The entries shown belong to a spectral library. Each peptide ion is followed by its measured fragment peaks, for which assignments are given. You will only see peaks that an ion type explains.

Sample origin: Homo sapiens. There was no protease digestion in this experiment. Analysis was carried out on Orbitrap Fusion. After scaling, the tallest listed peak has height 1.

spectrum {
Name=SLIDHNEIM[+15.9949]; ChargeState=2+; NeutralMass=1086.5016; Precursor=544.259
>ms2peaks
86.097: 0.130 = Imm-L/I
110.072: 0.046 = Imm-H
166.055: 0.198 = y1
173.130: 0.148 = a2
201.125: 0.039 = b2
279.140: 0.026 = y2
496.184: 0.028 = int DHNE
566.299: 0.016 = b5
680.343: 0.024 = b6
774.317: 0.027 = y6
791.371: 0.017 = b7-18
809.386: 0.148 = b7
887.400: 0.104 = y7
904.458: 0.017 = b8-18
922.471: 0.260 = b8
1087.521: 1.000 = precursor
}
ID confidence: very strong